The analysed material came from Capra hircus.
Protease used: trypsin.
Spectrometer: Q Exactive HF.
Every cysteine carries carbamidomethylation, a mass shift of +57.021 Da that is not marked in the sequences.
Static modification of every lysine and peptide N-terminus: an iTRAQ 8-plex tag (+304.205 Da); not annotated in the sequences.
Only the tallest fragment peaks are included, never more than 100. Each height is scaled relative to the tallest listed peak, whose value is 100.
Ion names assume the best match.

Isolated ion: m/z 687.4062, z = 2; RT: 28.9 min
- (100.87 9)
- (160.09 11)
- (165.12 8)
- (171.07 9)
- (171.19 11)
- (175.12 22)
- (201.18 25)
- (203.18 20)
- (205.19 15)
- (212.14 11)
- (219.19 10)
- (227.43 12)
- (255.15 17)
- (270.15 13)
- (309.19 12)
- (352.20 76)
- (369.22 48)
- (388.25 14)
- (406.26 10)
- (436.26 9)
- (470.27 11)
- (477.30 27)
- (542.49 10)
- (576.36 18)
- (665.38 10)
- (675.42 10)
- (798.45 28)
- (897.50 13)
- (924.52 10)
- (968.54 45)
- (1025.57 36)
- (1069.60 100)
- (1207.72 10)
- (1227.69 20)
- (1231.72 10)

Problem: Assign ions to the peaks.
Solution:
- 175.12: y1
- 369.22: y3
- 470.27: y4
- 798.45: y7
- 897.50: y8
- 968.54: y9
- 406.26: b1
- 477.30: b2
- 576.36: b3
- 675.42: b4
- 255.15: y2-NH3
- 352.20: y3-NH3

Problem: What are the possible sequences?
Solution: TAVVQTTPPR
Confidence in the match: very strong, 99%

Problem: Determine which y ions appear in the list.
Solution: y1, y3, y4, y7, y8 and y9.

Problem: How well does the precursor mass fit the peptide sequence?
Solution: The error is -0.2 ppm relative to the theoretical m/z of 687.4063.